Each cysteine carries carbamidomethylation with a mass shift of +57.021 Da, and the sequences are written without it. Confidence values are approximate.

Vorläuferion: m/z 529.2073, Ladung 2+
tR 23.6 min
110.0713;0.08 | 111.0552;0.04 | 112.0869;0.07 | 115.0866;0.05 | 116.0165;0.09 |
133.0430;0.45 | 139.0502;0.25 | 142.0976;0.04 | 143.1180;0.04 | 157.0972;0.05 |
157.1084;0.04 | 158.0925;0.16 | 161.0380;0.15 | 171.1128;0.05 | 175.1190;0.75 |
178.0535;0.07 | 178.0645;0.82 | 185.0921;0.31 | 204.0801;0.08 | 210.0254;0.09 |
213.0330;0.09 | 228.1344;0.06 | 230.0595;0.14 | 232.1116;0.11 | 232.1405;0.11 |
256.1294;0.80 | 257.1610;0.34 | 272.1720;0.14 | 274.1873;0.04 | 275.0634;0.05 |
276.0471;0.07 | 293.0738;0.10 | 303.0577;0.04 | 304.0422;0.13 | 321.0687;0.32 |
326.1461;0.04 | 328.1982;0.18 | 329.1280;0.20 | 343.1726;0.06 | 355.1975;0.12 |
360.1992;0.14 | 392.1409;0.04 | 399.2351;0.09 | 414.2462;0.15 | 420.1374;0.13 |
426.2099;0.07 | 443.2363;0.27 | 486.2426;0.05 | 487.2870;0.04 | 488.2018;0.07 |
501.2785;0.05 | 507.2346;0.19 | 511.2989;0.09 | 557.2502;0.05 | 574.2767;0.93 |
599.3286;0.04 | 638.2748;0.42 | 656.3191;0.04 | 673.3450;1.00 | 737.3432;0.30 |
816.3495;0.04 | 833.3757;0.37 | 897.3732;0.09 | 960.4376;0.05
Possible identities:
1. CCVMM(ox)QGR | 0.98
Modified residues: oxidation on M5; Chemical formula: C38H68N14O13S4; Mass error: +2.6 ppm; Bonds covered: 7 of 7
Fragment matches:
| m/z | ion |
|---|---|
| 673.3450 | y6-CH4SO |
| 574.2767 | y5-CH4SO |
| 175.1190 | y1 |
| 133.0430 | a1 |
| 638.2748 | y5 |
| 833.3757 | y7-CH4SO |
| 321.0687 | b2 |
| 737.3432 | y6 |
| 443.2363 | y4-CH4SO |
| 507.2346 | y4 |
| 158.0925 | y1-NH3 |
| 360.1992 | y3 |
| 420.1374 | b3 |
| 232.1405 | y2 |
| 293.0738 | a2 |
| 897.3732 | y7 |
| 112.0869 | Imm-R-NH3 |
| 343.1726 | y3-NH3 |
| 157.1084 | y1-H2O |
| 392.1409 | a3 |
| 303.0577 | b2-H2O |

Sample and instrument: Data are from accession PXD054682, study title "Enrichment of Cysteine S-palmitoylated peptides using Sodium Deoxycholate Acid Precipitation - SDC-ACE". The study covers Acyrthosiphon pisum and Mus musculus. Recorded for this sample: material: tissue membrane protein fraction (pooled TMT mix of six tissues); tmt channels: kidney, heart, brain, liver, brown adipose tissue, white adipose tissue (2 replicates each), tissue mixture; extract: SDC-ACE enriched de-palmitoylated peptides; method: TMTpro labelling, high pH RP fractionation, Orbitrap Exploris 480, HCD; fraction: high pH fraction 02. Protein digestion was performed with trypsin. Ion dissociation was performed by HCD.